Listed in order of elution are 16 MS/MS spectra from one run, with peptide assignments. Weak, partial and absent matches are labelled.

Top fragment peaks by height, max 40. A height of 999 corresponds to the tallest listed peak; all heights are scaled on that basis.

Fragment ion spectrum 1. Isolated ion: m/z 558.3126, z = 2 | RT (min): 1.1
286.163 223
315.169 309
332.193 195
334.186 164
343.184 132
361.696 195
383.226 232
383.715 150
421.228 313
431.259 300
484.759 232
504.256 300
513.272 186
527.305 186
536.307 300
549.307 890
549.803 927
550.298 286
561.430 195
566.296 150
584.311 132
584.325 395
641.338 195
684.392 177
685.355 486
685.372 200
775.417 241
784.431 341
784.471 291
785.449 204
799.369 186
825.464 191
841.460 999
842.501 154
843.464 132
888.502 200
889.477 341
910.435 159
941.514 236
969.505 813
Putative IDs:
- ARP[Oxidation]ATATVGQK, 65%
Assigned peaks:
ion	m/z
y3-NH3	315.169
y3	332.193
b7-H2O++	334.186
b7++	343.184
b8-H2O++	383.715
b9++	421.228
y4	431.259
b5	513.272
prec-H2O++	549.307
prec-NH3++	549.803
b6-H2O	566.296
b6	584.311
b7	685.355
y8	775.417
b8	784.431
b9	841.460
a10	941.514
b10	969.505

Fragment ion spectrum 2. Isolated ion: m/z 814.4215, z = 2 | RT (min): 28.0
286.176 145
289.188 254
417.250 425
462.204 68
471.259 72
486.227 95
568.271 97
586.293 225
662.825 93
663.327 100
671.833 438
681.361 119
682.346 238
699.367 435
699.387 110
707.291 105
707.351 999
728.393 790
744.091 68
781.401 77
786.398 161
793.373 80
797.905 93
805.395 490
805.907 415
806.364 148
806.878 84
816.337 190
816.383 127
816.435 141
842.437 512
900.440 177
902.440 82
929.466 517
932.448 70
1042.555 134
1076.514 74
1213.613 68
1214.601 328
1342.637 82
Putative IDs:
- TIAQGN[Deamidated]LSNPDVQAAK, 90%
- TIAQ[Deamidated]GNLSNPDVQAAK, 5%
Same sequence; the site is what is uncertain.
Intensity explained: 72%
Bonds covered: 10 of 15
Assigned peaks (best match):
ion	m/z
b3	286.176
y3	289.188
y4	417.250
b5	471.259
b6-H2O	568.271
y13-H2O++	662.825
y13-H2O++ M+1	663.327
y13++	671.833
b7-H2O	681.361
b7-NH3	682.346
b7	699.367
y14++	707.351
y7	728.393
b8	786.398
prec-NH3++	805.907
y8	842.437
b9	900.440
y9	929.466
y10	1042.555
y12	1214.601

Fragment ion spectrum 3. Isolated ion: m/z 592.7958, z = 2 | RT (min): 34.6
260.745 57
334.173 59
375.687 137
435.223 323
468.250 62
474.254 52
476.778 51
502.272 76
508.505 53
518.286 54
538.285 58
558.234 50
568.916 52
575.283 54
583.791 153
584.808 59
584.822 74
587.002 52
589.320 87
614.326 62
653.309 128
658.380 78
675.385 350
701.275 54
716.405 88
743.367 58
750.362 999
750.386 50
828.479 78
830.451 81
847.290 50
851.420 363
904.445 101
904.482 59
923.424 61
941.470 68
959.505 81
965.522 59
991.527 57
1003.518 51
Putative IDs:
- GYLTPN[Deamidated]YEVK, 75%
Assigned peaks:
ion	m/z
b3	334.173
y6++	375.687
b4	435.223
y4	538.285
prec-H2O++	583.791
y5	653.309
y6	750.362
y7	851.420

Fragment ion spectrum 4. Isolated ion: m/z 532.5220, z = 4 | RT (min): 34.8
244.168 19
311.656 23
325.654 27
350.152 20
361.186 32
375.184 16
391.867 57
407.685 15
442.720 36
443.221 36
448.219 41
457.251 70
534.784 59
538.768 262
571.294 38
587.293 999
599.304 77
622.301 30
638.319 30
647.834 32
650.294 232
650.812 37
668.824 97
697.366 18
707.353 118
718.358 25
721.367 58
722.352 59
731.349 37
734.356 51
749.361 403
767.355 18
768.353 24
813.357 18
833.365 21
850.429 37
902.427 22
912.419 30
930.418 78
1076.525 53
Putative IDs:
- RGHLFLQTDQ[Deamidated]PVYNPGQR, 75%
- RGHLFLQ[Deamidated]TDQPVYNPGQR, 5%
Same sequence; the site is what is uncertain.
Assigned peaks (best match):
ion	m/z
y4	457.251
b9++	534.784
y5	571.294
b10++	599.304
b11++	647.834
b12++	697.366
y6	734.356

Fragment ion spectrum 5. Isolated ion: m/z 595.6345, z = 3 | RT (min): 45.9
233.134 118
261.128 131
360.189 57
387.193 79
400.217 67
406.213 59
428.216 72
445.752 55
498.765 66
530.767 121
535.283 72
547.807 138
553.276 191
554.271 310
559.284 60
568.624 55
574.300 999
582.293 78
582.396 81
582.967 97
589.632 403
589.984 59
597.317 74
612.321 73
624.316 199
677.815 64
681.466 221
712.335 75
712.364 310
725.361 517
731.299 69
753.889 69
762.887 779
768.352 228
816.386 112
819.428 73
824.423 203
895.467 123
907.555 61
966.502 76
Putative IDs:
- M[Oxidation]LTAEEKAAVTAFW[Oxidation]GK, 75%
Assigned peaks:
ion	m/z
a2	233.134
b2	261.128
int(EKAA)	400.217
y3	406.213
b10++	530.767
y10++	547.807
y4	553.276
prec-CH4SO+++	574.300
prec-H2O+++	589.632
y11++	612.321
y5	624.316
y13++	712.364
y6	725.361
y14-H2O++	753.889
y14++	762.887
y15++	819.428
y7	824.423
y8	895.467
y9	966.502

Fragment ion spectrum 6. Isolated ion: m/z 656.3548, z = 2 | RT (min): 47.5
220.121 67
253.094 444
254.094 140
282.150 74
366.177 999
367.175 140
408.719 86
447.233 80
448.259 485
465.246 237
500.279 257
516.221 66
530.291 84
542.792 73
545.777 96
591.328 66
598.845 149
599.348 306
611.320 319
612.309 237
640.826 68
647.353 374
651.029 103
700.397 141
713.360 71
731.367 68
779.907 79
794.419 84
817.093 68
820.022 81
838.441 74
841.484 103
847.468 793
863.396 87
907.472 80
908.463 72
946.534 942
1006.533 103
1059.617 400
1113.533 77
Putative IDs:
- DHIVFTVPIDR, 99%
Intensity explained: 67%
Bonds covered: 7 of 10
Taxon: Bos taurus
Assigned peaks:
ion	m/z
b2	253.094
b3	366.177
b4-H2O	447.233
b4	465.246
y4	500.279
y10++	598.845
y5	599.348
b5	612.309
prec-H2O++	647.353
y6	700.397
b6	713.360
b7-H2O	794.419
y7	847.468
y8	946.534
y9	1059.617

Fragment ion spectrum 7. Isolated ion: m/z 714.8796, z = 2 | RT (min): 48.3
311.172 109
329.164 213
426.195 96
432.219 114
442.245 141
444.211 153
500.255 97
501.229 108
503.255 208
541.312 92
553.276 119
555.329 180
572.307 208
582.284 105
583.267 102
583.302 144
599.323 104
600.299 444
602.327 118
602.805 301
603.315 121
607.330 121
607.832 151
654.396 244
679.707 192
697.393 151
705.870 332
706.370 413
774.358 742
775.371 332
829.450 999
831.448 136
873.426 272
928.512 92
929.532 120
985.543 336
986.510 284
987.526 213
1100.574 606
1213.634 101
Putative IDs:
- WAALLVPSGEEQK via the M+1 peak, 70%
Assigned peaks:
ion	m/z
b3	329.164
b4	442.245
b5	555.329
b6	654.396
prec-NH3++	705.870
prec-NH3++ M+1	706.370
y7	774.358
y8	873.426
y9	986.510

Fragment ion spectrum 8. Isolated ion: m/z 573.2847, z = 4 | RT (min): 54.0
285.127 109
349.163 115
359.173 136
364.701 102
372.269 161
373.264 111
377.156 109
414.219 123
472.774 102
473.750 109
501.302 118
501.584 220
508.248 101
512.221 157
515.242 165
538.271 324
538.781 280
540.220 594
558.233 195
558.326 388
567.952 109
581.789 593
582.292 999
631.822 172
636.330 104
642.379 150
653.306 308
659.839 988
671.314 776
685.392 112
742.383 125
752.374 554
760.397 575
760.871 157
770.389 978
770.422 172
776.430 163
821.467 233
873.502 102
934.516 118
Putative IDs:
- EGAHYLVWGVSSDLW[Dioxidation]GEKPK, 20%
- EGAHYLVW[Dioxidation]GVSSDLWGEKPK, 20%
Same sequence; the site is what is uncertain.
Assigned peaks (best match):
ion	m/z
b4-H2O	377.156
y4	501.302
b5-H2O	540.220
b5	558.233
y5	558.326
b6-H2O	653.306
b6	671.314
b7-H2O	752.374
y13++	760.871
b7	770.389

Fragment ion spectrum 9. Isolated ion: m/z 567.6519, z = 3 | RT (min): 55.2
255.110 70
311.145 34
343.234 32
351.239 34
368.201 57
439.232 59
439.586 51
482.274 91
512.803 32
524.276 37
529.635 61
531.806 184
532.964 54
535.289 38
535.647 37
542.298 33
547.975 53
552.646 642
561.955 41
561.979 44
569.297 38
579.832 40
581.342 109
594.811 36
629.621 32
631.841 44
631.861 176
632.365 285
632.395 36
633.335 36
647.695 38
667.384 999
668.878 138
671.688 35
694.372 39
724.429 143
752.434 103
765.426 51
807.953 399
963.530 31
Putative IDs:
- NT[Dehydrated]GIATVVLGAYDLRR, 40%
Assigned peaks:
ion	m/z
b3	255.110
b5	439.232
y8++	482.274
y15+++	529.635
y9++	531.806
y4-NH3	542.298
prec-NH3+++	561.979
y10++	581.342
y11++	631.861
y12++	667.384
y14++	752.434
y8	963.530

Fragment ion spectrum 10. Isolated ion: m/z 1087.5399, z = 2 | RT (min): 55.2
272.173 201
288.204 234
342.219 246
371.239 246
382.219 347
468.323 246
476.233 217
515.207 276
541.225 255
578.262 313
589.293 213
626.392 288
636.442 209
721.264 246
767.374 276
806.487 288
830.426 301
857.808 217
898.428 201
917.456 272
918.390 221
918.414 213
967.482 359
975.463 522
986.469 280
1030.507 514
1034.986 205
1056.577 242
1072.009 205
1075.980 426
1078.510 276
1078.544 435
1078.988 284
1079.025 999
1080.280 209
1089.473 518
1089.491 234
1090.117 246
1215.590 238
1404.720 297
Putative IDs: unassigned

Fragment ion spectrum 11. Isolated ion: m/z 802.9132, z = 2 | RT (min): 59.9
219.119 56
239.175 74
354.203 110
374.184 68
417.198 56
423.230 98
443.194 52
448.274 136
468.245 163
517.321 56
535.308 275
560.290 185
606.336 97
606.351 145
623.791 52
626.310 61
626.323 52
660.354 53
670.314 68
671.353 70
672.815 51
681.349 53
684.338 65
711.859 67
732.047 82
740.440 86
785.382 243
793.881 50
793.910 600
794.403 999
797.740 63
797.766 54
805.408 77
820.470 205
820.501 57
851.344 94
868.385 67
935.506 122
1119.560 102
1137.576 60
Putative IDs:
- [Formyl]-LLDNWDTLASTLSK, 35%
Assigned peaks:
ion	m/z
y4	448.274
y5	535.308
y6	606.351
b5	670.314
prec-H2O++	793.910
prec-NH3++	794.403
y8	820.470
b7-H2O	868.385
y9	935.506

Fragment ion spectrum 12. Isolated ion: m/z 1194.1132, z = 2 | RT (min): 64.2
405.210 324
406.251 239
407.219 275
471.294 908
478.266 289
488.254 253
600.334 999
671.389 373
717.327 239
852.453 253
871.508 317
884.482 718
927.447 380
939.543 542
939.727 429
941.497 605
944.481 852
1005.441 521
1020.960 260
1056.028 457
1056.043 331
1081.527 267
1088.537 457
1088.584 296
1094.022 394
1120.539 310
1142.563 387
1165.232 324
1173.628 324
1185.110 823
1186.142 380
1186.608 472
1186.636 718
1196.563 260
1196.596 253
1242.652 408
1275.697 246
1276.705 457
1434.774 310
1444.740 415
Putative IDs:
- LYQTPNNIDIW[Dioxidation]IGGVAEPLNK, 35%
Assigned peaks:
ion	m/z
b3	405.210
y4	471.294
b4-H2O	488.254
y5	600.334
y9	884.482
b8-NH3	927.447
y17++	941.497
b8	944.481
y19++	1056.043
prec-H2O++	1185.110

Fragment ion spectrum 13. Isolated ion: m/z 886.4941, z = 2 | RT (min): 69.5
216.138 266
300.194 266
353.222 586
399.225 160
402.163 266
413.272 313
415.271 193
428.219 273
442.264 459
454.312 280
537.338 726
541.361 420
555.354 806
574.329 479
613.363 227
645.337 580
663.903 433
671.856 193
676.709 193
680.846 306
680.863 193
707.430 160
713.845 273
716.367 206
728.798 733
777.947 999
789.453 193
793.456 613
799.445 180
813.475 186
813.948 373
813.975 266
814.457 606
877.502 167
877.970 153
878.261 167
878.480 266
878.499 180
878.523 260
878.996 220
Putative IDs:
- VSILAAIDEASKKLN[Deamidated]AQ, 85%
- VSILAAIDEASKKLNAQ[Deamidated], 5%
Same sequence; the site is what is uncertain.
Intensity explained: 47%
Bonds covered: 9 of 16
Taxon: Bos taurus
Assigned peaks (best match):
ion	m/z
b3	300.194
b4	413.272
int(ASKK)	415.271
y4-H2O	428.219
b6-H2O	537.338
b6	555.354
y5	574.329
b13++	663.903
y13-NH3++	671.856
b15++	777.947
y7	789.453
y15++	793.456
b16++	813.475
b16++ M+1	813.975
prec-H2O++	877.502
prec-NH3++	877.970
prec-NH3++ M+1	878.480

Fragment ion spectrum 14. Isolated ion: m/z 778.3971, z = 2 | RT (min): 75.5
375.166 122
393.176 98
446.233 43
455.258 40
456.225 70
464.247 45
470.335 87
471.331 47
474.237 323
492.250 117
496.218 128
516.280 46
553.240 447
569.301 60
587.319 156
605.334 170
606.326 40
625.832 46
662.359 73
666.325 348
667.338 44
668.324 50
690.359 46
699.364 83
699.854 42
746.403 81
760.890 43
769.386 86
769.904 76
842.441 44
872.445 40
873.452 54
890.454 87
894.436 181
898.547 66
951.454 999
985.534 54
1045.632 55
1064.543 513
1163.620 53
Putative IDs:
- ASFSVLGDILGSAM[Dioxidation]R, 85%
Intensity explained: 80%
Bonds covered: 9 of 14
Taxon: Bos taurus
Assigned peaks:
ion	m/z
b4-H2O	375.166
b4	393.176
b5-H2O	474.237
b5	492.250
y4	496.218
y5	553.240
b6-H2O	587.319
b6	605.334
y12++	625.832
b7	662.359
y6	666.325
y13-H2O++	690.359
y13++	699.364
prec-H2O++	769.386
b9-H2O	872.445
b9	890.454
y8	894.436
y9	951.454
b10-H2O	985.534
y10	1064.543
y11	1163.620

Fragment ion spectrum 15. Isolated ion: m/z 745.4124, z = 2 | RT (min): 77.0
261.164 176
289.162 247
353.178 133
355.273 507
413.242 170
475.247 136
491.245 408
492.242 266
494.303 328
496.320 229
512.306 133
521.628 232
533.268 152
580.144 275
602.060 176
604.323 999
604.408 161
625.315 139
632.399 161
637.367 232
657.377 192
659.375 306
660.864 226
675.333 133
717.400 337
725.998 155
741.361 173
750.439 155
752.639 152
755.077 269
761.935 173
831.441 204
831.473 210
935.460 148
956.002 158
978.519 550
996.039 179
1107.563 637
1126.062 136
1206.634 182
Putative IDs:
- LGLVEFNILW[Oxidation]NR, 75%
Assigned peaks:
ion	m/z
y2	289.162
y3	491.245
b5-H2O	494.303
b5	512.306
y4	604.323
b6	659.375
y5	717.400
y6	831.441
y7	978.519
y8	1107.563
y9	1206.634

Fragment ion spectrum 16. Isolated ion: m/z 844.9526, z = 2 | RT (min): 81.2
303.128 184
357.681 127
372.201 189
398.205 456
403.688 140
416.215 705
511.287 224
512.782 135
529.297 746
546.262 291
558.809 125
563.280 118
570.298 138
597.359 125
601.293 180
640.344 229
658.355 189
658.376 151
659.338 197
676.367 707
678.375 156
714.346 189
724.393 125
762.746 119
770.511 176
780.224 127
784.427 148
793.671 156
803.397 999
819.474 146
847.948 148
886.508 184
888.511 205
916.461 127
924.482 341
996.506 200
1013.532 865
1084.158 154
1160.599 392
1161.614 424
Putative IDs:
- NSTIIFPLPIDM[Oxidation]LQA, 85%
Intensity explained: 58%
Bonds covered: 5 of 14
Taxon: Bos taurus
Assigned peaks:
ion	m/z
b3	303.128
b4-H2O	398.205
b4	416.215
b5-H2O	511.287
b5	529.297
b6-H2O	658.355
b6-NH3	659.338
b6	676.367
int(PIDM[Oxidation]LQ)	714.346
y7	803.397
b8	886.508
y9-NH3	996.506
y9	1013.532
y10	1160.599

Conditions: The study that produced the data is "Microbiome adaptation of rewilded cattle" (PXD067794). Sampled organism(s): Bos taurus. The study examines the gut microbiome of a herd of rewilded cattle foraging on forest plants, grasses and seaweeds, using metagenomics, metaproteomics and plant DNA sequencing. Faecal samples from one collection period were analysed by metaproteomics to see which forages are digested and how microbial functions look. The sample: material: feces; setting: rewilded free-ranging herd, forest and coastal foraging; extract: microbial cell protein, in-gel tryptic digest. Enzyme used for proteolysis: trypsin. The measurements were made on timsTOF Pro.